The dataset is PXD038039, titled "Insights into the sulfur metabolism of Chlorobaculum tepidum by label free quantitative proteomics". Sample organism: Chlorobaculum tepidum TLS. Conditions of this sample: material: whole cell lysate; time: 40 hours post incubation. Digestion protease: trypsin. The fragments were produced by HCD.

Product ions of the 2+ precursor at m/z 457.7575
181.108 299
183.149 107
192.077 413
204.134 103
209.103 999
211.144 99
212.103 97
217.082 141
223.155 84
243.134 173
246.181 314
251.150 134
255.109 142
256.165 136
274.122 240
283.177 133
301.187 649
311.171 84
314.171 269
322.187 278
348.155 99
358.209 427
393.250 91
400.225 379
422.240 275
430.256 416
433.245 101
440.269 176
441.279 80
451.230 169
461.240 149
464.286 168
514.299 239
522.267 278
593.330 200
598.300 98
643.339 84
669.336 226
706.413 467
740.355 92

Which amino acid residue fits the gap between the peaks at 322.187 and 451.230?
Gap: 129.043 | Match: glutamate (E) | Residue mass: 129.043

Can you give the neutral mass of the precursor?
Using (m/z − 1.00728) × 2, the mass is 913.500 Da.

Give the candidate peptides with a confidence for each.
* AHLEAFVK (confident)

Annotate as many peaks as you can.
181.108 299 a2
183.149 107 unassigned
192.077 413 unassigned
204.134 103 unassigned
209.103 999 b2
211.144 99 unassigned
212.103 97 unassigned
217.082 141 unassigned
223.155 84 internal HL-CO
243.134 173 internal LE
246.181 314 y2
251.150 134 internal HL
255.109 142 unassigned
256.165 136 unassigned
274.122 240 unassigned
283.177 133 unassigned
301.187 649 unassigned
311.171 84 unassigned
314.171 269 internal LEA
322.187 278 b3
348.155 99 internal EAF
358.209 427 unassigned
393.250 91 y3
400.225 379 unassigned
422.240 275 y7²⁺
430.256 416 unassigned
433.245 101 unassigned
440.269 176 unassigned
441.279 80 unassigned
451.230 169 b4
461.240 149 internal LEAF
464.286 168 y4
514.299 239 unassigned
522.267 278 b5
593.330 200 y5
598.300 98 unassigned
643.339 84 unassigned
669.336 226 b6
706.413 467 y6
740.355 92 unassigned

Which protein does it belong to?
Phosphoenolpyruvate-protein phosphotransferase (ptsI, Q8KFW6), residues 590 to 597.

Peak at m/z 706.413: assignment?
The ion observed at m/z 706.413 is y6. It represents the last 6 residues (LEAFVK), charge 1+.

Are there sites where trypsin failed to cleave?
No missed sites.

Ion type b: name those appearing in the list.
b2, b3, b4, b5 and b6.